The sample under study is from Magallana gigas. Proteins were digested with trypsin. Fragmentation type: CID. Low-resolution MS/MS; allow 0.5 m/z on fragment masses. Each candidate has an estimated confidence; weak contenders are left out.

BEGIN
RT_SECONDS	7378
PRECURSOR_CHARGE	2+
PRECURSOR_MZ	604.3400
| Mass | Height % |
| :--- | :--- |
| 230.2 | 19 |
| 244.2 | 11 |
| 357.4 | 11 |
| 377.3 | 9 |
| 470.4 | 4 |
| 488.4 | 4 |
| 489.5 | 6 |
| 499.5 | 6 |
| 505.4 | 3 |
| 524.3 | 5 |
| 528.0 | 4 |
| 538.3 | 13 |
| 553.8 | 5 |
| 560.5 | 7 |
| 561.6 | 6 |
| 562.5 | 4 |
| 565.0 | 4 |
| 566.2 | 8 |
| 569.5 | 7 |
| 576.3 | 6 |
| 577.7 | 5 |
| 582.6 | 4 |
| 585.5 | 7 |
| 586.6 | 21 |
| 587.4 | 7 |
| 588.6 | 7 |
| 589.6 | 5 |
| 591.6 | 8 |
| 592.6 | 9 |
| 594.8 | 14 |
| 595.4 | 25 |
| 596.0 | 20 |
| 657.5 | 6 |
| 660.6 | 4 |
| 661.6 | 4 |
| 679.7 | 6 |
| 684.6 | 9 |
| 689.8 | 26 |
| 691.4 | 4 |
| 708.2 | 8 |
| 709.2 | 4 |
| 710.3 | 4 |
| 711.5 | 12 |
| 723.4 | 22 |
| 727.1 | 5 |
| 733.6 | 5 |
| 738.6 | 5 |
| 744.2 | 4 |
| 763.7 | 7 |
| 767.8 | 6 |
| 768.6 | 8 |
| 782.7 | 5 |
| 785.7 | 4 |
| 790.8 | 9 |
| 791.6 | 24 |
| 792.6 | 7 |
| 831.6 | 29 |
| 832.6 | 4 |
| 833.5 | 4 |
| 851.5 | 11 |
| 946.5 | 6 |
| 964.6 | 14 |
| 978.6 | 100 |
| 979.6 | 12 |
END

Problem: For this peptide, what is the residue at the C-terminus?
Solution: Lysine [K].

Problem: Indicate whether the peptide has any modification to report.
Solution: No modification to report.

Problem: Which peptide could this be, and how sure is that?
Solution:
  TQFFDVILPK | 99%

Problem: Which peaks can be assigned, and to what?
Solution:
b(2): 230.2
y(2): 244.2
y(3): 357.4
b(3): 377.3
y(4): 470.4
b(4): 524.3
y(5): 569.5
prec-H2O++: 595.4
y(6): 684.6
y(7): 831.6
y(7) isotope: 832.6
b(7)-H2O: 833.5
b(7): 851.5
b(8)-H2O: 946.5
b(8): 964.6
y(8): 978.6
y(8) isotope: 979.6

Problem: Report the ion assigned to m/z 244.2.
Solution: The annotation at m/z 244.2 is y(2), which stands for the last 2 residues (PK), charge 1+.

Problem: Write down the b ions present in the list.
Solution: b2, b3, b4, b7 and b8.